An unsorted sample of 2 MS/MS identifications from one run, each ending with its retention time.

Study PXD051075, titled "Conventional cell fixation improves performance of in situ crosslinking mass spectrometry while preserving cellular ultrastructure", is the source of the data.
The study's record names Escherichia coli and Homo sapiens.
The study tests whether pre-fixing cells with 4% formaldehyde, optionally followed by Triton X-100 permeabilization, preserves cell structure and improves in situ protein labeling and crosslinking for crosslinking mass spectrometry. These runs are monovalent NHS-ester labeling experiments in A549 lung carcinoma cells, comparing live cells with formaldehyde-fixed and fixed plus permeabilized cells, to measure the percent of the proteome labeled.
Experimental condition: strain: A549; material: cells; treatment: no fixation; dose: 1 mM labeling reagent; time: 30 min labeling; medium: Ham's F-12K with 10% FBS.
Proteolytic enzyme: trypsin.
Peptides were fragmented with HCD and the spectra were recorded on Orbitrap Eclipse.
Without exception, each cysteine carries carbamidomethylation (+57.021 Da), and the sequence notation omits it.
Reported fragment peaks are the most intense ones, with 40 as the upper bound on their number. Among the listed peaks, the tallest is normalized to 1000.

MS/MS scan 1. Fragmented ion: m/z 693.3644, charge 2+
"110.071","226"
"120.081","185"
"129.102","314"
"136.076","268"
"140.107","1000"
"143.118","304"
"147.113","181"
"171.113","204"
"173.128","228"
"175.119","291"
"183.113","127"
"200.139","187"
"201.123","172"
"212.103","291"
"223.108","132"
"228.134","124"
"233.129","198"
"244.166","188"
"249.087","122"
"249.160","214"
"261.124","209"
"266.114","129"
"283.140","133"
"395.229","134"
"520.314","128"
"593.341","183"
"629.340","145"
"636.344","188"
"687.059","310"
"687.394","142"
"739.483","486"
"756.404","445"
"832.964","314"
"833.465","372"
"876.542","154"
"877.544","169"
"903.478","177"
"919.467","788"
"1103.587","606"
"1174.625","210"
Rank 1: NPAK(prop)YYTLFGR
Confidence: strong
Peak labels: 120.081 = Imm-F, 136.076 = Imm-Y, 175.119 = y1, 212.103 = b2, 266.114 = b3-NH3, 283.140 = b3, 593.341 = y5, 636.344 = y10^2, 756.404 = y6, 919.467 = y7, 1103.587 = y8, 1174.625 = y9
Retention time: 118.8 min

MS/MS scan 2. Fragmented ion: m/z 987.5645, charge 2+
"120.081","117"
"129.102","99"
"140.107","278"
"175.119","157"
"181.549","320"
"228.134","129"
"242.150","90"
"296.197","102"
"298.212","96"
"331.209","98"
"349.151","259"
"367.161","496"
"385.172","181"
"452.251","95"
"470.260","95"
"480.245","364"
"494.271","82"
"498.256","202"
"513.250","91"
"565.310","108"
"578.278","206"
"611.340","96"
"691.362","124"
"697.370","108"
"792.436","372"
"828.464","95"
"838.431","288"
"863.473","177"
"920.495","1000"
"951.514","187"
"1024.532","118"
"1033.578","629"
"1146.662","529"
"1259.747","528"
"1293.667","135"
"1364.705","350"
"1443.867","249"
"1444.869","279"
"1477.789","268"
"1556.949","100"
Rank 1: GMGTALK(prop)LLLGAGAVAYGVR
Confidence: strong
Peak labels: 175.119 = y1, 228.134 = GAV internal, 242.150 = LGA internal, 298.212 = LK(prop) internal, 331.209 = y3, 494.271 = y4, 513.250 = b6-H2O, 565.310 = y5, 697.370 = b7-H2O, 792.436 = y8, 828.464 = b8, 863.473 = y9, 920.495 = y10, 1033.578 = y11, 1146.662 = y12, 1259.747 = y13, 1443.867 = y14, 1444.869 = y14 isotope, 1556.949 = y15
Retention time: 204.6 min